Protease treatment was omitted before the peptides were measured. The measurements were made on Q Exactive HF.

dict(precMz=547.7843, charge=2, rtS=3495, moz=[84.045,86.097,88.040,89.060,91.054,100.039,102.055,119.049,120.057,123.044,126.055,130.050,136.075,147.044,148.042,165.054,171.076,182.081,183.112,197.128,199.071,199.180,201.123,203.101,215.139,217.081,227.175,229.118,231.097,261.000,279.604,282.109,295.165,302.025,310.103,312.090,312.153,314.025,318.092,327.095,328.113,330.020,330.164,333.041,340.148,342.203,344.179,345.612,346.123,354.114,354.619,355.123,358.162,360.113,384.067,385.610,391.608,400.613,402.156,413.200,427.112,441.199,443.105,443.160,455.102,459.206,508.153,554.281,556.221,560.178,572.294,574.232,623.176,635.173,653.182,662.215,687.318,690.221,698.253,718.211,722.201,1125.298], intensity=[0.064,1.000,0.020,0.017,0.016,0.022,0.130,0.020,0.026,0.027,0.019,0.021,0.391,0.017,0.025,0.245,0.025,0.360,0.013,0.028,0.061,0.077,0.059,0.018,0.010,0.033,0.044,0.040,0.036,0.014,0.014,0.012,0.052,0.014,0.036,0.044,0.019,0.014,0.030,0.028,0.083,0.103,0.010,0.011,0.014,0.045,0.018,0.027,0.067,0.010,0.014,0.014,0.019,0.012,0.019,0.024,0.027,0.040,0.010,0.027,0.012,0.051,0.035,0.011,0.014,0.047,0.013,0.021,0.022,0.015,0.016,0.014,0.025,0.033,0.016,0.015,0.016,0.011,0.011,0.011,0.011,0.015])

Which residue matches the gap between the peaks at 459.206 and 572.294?
It works out to 113.088, which fits leucine or isoleucine (L/I) (residue mass 113.084).

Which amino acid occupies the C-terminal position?
Tyrosine (Y).

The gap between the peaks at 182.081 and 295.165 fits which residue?
The match is leucine or isoleucine (L/I): gap 113.084, residue mass 113.084.

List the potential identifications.
SIEELDIIY
Assignment confidence: secure
Could also be: nothing close

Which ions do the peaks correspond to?
imm(L/I)	86.10
imm(Y)	136.08
y(1)	182.08
imm(E)	102.06
II-CO internal	199.18
imm(E-H2O)	84.05
b(2)	201.12
y(2)	295.17
b(4)-H2O	441.20
b(4)	459.21
LDI internal	342.20
II internal	227.18
LD internal	229.12
b(5)-H2O	554.28
imm(D)	88.04
b(3)-H2O	312.15
ELD internal	358.16
b(6)	687.32
b(5)	572.29
ELD-H2O internal	340.15
b(2)-H2O	183.11
b(3)	330.16